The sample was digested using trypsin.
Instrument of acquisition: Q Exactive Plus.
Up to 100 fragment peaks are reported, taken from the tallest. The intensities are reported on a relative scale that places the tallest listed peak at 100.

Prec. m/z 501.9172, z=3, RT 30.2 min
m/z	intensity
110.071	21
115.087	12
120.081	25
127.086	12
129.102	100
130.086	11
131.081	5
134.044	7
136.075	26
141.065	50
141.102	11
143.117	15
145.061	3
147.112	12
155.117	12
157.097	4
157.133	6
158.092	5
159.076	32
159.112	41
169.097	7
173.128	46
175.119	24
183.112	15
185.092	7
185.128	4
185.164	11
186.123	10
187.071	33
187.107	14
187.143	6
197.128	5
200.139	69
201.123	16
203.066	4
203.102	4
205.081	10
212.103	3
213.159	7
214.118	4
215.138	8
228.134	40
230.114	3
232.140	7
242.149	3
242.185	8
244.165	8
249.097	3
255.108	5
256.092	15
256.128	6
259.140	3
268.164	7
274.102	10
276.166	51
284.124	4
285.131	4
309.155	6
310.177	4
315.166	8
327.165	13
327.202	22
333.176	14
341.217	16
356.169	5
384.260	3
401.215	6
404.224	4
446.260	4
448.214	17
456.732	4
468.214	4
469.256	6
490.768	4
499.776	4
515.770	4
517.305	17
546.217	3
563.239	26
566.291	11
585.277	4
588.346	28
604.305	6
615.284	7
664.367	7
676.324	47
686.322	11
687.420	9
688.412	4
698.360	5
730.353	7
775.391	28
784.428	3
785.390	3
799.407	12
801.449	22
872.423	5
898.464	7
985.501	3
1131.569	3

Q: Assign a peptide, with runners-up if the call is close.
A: ADSVTTQHFALKAD - 99%

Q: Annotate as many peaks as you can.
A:
y1 134.044
y2 205.081
y3 333.176
y4 446.260
y6 664.367
y7^2+ 401.215
y9^2+ 515.770
y10 1131.569
y10^2+ 566.291
b2 187.071
b3 274.102
y3-H2O 315.166
y8-NH3^2+ 456.732
b3-H2O 256.092
a2 159.076
immonium H 110.071
immonium F 120.081